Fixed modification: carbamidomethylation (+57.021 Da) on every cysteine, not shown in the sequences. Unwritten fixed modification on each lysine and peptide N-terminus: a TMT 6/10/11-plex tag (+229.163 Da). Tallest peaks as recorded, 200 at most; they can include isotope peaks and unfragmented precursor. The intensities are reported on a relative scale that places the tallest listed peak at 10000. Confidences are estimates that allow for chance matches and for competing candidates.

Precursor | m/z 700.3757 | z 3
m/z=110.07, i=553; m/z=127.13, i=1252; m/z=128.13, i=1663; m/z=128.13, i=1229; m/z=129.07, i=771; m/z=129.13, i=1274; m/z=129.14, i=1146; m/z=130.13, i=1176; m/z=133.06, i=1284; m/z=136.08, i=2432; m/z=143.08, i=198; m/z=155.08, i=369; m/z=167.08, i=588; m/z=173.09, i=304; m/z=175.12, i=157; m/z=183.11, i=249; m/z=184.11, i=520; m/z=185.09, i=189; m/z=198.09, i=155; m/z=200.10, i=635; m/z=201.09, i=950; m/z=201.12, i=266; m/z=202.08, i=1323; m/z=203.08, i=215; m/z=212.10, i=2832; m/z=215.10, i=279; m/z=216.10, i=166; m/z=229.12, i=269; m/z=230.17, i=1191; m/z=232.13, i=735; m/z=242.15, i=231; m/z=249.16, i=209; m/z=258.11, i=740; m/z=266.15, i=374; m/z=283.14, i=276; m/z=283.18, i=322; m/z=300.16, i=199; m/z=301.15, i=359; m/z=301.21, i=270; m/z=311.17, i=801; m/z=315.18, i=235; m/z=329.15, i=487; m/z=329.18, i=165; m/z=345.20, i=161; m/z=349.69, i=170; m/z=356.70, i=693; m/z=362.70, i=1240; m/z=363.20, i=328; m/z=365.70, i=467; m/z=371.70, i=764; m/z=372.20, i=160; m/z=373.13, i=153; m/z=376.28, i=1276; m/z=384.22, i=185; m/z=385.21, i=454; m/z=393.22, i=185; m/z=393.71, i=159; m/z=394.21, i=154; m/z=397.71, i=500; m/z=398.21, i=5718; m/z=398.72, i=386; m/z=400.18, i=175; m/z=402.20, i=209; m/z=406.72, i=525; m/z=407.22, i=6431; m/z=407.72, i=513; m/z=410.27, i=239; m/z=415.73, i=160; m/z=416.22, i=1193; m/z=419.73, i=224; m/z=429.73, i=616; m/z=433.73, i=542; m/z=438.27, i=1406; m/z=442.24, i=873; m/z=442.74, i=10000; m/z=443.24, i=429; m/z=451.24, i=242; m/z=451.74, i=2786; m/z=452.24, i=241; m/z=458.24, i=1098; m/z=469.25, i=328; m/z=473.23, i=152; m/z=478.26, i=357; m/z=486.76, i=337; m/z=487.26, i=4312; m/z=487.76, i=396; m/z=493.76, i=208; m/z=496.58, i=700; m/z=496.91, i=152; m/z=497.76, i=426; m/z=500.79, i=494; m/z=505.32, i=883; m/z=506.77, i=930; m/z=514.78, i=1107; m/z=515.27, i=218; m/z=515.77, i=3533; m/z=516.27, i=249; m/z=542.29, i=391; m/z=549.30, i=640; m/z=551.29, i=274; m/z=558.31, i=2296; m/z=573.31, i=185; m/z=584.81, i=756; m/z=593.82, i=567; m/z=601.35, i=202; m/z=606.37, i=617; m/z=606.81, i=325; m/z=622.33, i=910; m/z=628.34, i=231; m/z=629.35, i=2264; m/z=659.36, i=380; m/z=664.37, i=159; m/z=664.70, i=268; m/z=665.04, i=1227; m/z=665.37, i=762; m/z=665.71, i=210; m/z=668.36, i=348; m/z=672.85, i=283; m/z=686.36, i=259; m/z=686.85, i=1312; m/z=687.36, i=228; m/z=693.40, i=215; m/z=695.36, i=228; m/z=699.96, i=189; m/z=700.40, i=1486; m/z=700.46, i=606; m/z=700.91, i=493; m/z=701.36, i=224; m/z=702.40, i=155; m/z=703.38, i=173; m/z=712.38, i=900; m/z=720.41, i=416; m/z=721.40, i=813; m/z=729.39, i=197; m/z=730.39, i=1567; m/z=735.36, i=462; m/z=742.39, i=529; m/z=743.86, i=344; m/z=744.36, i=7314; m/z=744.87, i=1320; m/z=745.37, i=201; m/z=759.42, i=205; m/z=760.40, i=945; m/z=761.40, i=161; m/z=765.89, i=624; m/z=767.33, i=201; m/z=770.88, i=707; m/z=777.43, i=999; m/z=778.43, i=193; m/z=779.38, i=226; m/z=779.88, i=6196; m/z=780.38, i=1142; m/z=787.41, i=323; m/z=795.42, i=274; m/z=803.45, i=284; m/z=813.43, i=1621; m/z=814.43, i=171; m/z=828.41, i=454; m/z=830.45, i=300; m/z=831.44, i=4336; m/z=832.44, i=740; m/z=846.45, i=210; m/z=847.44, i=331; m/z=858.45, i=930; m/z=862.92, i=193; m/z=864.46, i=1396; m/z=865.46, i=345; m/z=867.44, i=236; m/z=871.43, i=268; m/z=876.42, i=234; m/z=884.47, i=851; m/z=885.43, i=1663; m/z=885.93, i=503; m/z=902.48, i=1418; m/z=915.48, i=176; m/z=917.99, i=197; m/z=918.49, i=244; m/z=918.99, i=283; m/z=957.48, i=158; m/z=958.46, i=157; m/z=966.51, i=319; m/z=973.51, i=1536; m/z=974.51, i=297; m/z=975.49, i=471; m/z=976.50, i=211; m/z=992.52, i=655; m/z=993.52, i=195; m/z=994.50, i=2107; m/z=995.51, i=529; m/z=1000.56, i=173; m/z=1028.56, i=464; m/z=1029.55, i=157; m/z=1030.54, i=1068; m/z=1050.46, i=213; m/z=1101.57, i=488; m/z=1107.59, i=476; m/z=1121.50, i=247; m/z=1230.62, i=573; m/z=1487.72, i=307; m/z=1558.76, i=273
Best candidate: unidentified
Precursor neutral mass: 2098.105 Da

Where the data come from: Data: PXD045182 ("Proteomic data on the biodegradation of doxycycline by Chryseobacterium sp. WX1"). Material from Chryseobacterium sp. P567 was analysed. Recorded for this sample: strain: WX1; material: cells; time: 24 h; medium: doxycycline degradation medium. The proteins underwent trypsin digestion. Which instrument and fragmentation? Orbitrap Exploris 480 and HCD.